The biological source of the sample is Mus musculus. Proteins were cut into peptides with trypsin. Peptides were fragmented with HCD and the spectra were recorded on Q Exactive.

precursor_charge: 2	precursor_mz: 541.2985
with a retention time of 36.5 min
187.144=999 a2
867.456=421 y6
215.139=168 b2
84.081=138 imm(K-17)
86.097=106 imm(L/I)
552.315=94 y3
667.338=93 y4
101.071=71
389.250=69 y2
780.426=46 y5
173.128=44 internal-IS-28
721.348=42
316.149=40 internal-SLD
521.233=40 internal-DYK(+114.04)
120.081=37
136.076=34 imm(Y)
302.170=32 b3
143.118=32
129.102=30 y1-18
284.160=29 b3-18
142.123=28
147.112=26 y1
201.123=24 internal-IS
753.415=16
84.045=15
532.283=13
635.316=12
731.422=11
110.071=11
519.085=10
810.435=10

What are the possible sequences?
TISLDYK(+114.04)K
Reliability: 0.99

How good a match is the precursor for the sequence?
Theoretical m/z 541.2980; mass error +0.9 ppm.

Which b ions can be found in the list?
b2 and b3.

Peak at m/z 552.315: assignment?
Assignment for m/z 552.315: y3, i.e. the last 3 residues (YKK), charge 1+.

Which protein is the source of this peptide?
Activating signal cointegrator 1 complex subunit 3 (Ascc3, E9PZJ8), residues 191 to 198.